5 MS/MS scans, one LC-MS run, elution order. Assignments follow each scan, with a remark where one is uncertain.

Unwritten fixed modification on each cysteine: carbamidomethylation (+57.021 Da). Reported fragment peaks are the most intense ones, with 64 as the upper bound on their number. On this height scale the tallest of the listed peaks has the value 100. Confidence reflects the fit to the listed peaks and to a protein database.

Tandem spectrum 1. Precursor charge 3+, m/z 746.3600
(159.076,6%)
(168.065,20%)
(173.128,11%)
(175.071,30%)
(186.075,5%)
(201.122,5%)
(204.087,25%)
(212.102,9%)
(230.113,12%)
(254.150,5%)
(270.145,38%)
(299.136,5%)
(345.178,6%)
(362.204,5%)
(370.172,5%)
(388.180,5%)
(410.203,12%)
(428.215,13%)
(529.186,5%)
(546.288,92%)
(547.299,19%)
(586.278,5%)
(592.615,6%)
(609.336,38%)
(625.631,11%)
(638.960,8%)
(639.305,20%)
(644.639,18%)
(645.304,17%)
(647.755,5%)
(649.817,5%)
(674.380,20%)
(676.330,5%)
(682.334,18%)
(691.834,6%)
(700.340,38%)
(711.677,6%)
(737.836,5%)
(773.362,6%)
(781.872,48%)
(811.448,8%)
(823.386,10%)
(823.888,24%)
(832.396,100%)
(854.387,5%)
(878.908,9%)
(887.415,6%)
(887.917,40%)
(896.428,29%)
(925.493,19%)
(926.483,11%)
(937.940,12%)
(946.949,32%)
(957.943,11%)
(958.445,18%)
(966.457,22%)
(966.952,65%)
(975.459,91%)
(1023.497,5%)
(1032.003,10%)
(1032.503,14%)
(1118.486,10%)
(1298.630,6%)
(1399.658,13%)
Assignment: SSLGTQTYTCNVNHKPSNTK
How sure: 99%
Chemical formula: C92H149N29O34S; Taxon: Homo sapiens; Neutral mass: 2236.058 Da
Labelled peaks: internal GT 159.076 | internal SL-CO 173.128 | b(2) 175.071 | internal SL 201.122 | internal TQ-H2O 212.102 | internal TQ 230.113 | b(3)-H2O 270.145 | internal PSN 299.136 | b(4) 345.178 | y(3) 362.204 | internal GTQT 388.180 | b(5)-H2O 428.215 | y(5) 546.288 | y(11)²⁺ 649.817 | y(6) 674.380 | y(12)²⁺ 700.340 | y(13)-NH3²⁺ 773.362 | y(13)²⁺ 781.872 | y(7) 811.448 | y(14)-H2O²⁺ 823.386 | y(14)-NH3²⁺ 823.888 | y(14)²⁺ 832.396 | y(15)-H2O²⁺ 887.415 | y(15)-NH3²⁺ 887.917 | y(15)²⁺ 896.428 | y(8) 925.493 | y(16)-H2O²⁺ 937.940 | y(16)²⁺ 946.949 | y(17)-H2O²⁺ 966.457 | y(17)-NH3²⁺ 966.952 | y(17)²⁺ 975.459 | y(18)-NH3²⁺ 1023.497 | y(18)²⁺ 1032.003 | y(18)²⁺ iso1 1032.503 | y(11) 1298.630

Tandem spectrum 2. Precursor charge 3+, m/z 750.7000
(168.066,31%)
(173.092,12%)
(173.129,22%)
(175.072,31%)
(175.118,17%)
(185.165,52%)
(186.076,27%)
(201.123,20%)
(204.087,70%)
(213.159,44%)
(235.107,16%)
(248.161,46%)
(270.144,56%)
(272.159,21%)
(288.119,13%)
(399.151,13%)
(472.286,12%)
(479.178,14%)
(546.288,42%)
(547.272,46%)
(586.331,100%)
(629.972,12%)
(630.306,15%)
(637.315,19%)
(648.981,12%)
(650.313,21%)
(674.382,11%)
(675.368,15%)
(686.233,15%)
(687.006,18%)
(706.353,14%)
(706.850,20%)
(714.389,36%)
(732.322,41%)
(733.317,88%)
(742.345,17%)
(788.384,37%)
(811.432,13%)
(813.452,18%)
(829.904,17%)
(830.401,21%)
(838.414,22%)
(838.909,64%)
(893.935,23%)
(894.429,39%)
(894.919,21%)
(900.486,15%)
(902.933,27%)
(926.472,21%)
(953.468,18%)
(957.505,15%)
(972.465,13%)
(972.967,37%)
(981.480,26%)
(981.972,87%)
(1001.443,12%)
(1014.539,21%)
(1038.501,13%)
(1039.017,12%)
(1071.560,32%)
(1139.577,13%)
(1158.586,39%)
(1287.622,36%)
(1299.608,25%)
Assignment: SSLGTQTYICNVN[Deamidated]HKPSNTK
How sure: 75%
Other contenders: SSLGTQTYICNVNHKPSN[Deamidated]TK, 20%
Localization is not certain.
Neutral mass: 2249.078 Da
Labelled peaks (first sequence): y(3)-NH3²⁺ 173.092 | b(2) 175.072 | y(2) 248.161 | b(3)-H2O 270.144 | internal LGT 272.159 | y(5) 546.288 | y(11)²⁺ 650.313 | y(6) 674.382 | y(12)²⁺ 706.850 | y(13)²⁺ 788.384 | y(7) 811.432 | y(14)-H2O²⁺ 829.904 | y(14)-NH3²⁺ 830.401 | y(14)²⁺ 838.909 | y(15)-H2O²⁺ 893.935 | y(15)-NH3²⁺ 894.429 | y(15)²⁺ 902.933 | y(8) 926.472 | y(16)²⁺ 953.468 | y(17)-H2O²⁺ 972.967 | y(17)²⁺ 981.972 | y(18)²⁺ 1038.501 | y(10) 1139.577 | y(11) 1299.608

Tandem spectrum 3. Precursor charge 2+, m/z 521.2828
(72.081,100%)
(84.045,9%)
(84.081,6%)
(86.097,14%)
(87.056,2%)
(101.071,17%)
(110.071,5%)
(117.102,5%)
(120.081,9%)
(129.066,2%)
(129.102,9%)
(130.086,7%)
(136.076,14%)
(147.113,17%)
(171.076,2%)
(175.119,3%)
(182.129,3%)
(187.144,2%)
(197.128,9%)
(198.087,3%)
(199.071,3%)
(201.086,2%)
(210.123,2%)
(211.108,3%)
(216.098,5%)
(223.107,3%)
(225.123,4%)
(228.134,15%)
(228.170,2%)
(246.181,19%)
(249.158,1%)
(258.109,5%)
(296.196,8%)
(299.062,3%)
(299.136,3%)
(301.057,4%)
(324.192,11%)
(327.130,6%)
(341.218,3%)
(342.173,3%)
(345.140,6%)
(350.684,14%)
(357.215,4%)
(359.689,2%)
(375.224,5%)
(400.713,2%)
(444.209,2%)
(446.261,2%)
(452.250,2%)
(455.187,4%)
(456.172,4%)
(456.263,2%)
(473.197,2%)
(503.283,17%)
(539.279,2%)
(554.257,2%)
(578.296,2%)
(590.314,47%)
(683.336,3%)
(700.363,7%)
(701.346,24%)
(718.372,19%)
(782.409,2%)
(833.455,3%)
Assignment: [Gln->pyro-Glu]-QLVQSGAEVK
How sure: 99%
Chemical formula: C45H76N12O16; Neutral mass: 1040.551 Da
Labelled peaks: imm V 72.081 | a(1) 84.045 | imm K-NH3 84.081 | imm L/I 86.097 | imm Q 101.071 | internal GA 129.066 | y(1)-H2O 129.102 | y(1)-NH3 130.086 | y(1) 147.113 | a(2) 197.128 | internal QS-H2O 198.087 | internal AE 201.086 | internal QS 216.098 | b(2) 225.123 | internal VQ 228.134 | y(2)-H2O 228.170 | y(2) 246.181 | internal GAE 258.109 | a(3) 296.196 | b(3) 324.192 | internal LVQ 341.218 | internal SGAE 345.140 | y(7)-H2O²⁺ 350.684 | y(3)-H2O 357.215 | y(7)²⁺ 359.689 | y(3) 375.224 | y(8)-NH3²⁺ 400.713 | y(4) 446.261 | b(4) 452.250 | y(5) 503.283 | b(5) 539.279 | b(6)-H2O 578.296 | y(6) 590.314 | y(7)-H2O 700.363 | y(7)-NH3 701.346 | y(7) 718.372

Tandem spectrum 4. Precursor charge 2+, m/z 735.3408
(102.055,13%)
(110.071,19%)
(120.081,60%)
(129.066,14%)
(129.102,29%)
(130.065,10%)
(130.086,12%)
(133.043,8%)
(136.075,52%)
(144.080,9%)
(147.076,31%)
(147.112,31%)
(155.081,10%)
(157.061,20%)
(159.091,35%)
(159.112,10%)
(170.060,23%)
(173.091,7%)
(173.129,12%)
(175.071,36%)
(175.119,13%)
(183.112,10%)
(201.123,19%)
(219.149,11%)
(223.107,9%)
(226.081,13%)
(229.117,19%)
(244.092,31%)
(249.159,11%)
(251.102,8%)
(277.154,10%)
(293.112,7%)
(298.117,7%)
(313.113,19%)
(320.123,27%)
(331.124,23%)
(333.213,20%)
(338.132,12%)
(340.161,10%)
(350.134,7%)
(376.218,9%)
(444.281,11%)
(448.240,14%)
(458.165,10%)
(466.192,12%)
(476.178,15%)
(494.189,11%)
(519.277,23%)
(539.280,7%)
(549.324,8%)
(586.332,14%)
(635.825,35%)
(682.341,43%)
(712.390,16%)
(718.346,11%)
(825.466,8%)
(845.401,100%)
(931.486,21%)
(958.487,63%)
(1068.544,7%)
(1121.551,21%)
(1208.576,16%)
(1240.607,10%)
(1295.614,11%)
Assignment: SSSSYIYYADSVK
How sure: 99%
Chemical formula: C66H96N14O24; Taxon: Homo sapiens; Neutral mass: 1468.667 Da
Labelled peaks: y(1)-H2O 129.102 | y(1)-NH3 130.086 | imm Y 136.075 | a(2) 147.076 | y(1) 147.112 | b(2)-H2O 157.061 | b(2) 175.071 | internal SY-CO 223.107 | b(3)-H2O 244.092 | internal YI-CO 249.159 | internal SY 251.102 | internal YI 277.154 | internal SSY-H2O 320.123 | b(4)-H2O 331.124 | y(3) 333.213 | internal SSY 338.132 | internal YAD 350.134 | y(4) 448.240 | b(5)-H2O 494.189 | y(5) 519.277 | y(6) 682.341 | y(7) 845.401 | y(8) 958.487 | y(9) 1121.551 | y(10) 1208.576 | y(11) 1295.614

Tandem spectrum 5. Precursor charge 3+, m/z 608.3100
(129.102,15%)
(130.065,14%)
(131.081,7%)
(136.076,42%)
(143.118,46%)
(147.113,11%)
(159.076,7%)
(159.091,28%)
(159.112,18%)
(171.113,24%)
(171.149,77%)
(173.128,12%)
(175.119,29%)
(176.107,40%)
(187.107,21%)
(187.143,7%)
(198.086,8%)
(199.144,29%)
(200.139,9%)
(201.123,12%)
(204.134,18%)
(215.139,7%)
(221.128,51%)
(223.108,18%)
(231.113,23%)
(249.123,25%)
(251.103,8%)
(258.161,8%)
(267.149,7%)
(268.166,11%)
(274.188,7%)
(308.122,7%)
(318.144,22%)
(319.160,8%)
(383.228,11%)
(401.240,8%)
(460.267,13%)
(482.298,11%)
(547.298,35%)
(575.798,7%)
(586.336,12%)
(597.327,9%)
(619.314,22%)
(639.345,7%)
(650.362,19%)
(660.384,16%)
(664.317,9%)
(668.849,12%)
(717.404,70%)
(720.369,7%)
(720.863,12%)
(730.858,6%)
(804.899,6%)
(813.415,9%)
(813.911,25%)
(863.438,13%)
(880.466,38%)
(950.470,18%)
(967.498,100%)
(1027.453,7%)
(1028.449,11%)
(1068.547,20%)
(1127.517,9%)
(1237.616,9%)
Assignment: KASGYTFTSYGISWVR
How sure: 99%
Chemical formula: C85H123N21O24; Taxon: Homo sapiens; Neutral mass: 1821.908 Da
Labelled peaks: imm Y 136.076 | imm W 159.091 | y(1) 175.119 | b(2) 200.139 | y(2) 274.188 | internal SGY 308.122 | y(3) 460.267 | y(4) 547.298 | y(5) 660.384 | y(6) 717.404 | y(7)-NH3 863.438 | y(7) 880.466 | y(8)-NH3 950.470 | y(8) 967.498 | y(9) 1068.547

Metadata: Organism of origin: Homo sapiens. The sample: material: serum antibodies; extract: desmoglein affinity column unbound fraction; method: LC-MS/MS, Q Exactive Plus. Fragmentation method: HCD.